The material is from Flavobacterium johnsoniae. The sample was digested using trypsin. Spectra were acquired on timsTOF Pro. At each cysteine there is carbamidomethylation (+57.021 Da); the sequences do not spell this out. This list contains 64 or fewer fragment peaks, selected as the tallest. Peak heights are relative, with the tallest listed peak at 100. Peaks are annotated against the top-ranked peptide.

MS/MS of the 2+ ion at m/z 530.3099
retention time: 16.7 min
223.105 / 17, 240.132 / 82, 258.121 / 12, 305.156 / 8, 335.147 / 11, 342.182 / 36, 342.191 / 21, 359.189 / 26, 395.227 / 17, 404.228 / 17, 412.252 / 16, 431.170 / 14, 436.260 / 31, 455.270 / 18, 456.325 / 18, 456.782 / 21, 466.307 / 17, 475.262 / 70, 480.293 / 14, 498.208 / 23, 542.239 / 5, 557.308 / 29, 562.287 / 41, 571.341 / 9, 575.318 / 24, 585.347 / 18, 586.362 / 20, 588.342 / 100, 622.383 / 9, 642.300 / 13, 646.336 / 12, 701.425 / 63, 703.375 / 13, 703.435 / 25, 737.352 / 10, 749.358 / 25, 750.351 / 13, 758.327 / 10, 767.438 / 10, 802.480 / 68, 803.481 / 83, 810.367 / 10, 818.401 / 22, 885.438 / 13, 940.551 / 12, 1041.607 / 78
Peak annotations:
| m/z | ion |
|---|---|
| 240.132 | b2-H2O |
| 359.189 | b3 |
| 404.228 | y4 |
| 456.782 | y9-H2O^2 |
| 475.262 | y5 |
| 588.342 | y6 |
| 701.425 | y7 |
| 802.480 | y8 |
First choice: EKTILASAAR
Match probability: 99%
Competing matches: -
Elemental formula: C45H82N14O15; Precursor error: -3.0 ppm; Share of listed intensity explained: 37%; Neutral mass: 1058.605 Da; Residues whose order the peaks leave open: E1-K2, S7-R10